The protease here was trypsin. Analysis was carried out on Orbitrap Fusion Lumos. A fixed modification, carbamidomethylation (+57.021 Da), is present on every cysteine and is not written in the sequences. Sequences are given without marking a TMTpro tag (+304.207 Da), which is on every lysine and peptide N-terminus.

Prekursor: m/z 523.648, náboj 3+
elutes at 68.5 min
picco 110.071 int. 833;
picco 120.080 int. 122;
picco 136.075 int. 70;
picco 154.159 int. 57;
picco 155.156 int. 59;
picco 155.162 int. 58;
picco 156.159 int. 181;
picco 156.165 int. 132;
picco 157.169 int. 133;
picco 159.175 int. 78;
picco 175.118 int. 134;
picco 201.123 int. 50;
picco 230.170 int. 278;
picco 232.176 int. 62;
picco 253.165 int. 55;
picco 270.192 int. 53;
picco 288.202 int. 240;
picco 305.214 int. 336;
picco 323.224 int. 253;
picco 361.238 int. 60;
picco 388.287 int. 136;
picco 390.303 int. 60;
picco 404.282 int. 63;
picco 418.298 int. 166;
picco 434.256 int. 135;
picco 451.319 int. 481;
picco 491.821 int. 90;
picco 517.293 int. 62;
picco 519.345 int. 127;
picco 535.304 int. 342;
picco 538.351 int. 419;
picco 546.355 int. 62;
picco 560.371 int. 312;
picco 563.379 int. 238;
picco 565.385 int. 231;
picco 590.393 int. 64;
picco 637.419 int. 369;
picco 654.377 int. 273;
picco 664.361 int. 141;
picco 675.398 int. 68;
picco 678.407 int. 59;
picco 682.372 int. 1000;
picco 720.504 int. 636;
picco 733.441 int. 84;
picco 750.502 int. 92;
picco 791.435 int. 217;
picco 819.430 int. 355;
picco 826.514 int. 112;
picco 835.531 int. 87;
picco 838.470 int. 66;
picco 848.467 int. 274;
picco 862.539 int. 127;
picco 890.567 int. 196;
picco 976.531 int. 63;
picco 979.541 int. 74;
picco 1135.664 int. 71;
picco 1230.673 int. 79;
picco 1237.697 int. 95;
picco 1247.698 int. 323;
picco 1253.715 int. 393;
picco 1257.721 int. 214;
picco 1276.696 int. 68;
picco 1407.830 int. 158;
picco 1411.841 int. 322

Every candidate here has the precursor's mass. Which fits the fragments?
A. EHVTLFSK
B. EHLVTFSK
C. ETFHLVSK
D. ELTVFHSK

C, i.e. ETFHLVSK. Number of matched b and y ions: 4 for A, 4 for B, 8 for C and 5 for D.

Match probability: 99%
Peak annotations:
Imm-H 110.071
Imm-F 120.080
cleaved tag 305.214
b1+ 434.256
y1+ 451.319
b2-H2O+ 517.293
b2+ 535.304
y2+ 538.351
y3+ 637.419
a3+ 654.377
b3-H2O+ 664.361
b3+ 682.372
y4+ 750.502
a4+ 791.435
b4+ 819.430